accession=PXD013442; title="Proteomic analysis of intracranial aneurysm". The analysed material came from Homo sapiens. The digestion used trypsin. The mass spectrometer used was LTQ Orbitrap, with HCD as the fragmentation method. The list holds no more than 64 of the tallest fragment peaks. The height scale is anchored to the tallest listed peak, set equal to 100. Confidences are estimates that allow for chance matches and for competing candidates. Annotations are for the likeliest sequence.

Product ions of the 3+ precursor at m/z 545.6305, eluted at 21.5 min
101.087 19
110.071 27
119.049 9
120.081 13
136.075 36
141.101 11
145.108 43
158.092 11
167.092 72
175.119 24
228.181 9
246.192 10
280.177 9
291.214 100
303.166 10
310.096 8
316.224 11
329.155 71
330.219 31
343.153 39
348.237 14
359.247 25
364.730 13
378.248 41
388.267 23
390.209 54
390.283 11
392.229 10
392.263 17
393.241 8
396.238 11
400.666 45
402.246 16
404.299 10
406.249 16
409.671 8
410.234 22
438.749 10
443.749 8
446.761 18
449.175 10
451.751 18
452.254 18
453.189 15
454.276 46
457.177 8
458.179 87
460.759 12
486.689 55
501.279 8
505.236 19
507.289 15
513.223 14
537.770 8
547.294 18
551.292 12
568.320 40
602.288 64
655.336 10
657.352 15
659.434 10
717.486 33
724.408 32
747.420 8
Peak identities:
y1 +R 175.119
y4 +GTG 390.209
y5 +D 505.236
y6 +P 602.288
b3 +[+144.1021]-K[+144.1021]LE 659.434
b3²⁺ 330.219
b4²⁺ +C[+57.0215] 410.234
b5²⁺ +T 460.759
y1-NH3 158.092
b5-H2O²⁺ 451.751
intact tag 145.108
b5-H2O²⁺ M+1 452.254
Putative peptide: [+144.1021]-K[+144.1021]LEC[+57.0215]TLPDGTGR, confident
Modified residues: an iTRAQ 4-plex tag on the N-terminus, an iTRAQ 4-plex tag on K1 and carbamidomethylation on C4
Formula: C63[13C]6H119N19[15N]2O22S
Monoisotopic mass: 1633.8701 Da
Backbone bonds with an ion: 7 of 11
Source protein: Nidogen-2 (NID2, Q14112)
Protein positions: 1297-1308
Taxon: Homo sapiens
Order not shown by the fragments: K1-E3, G9-G11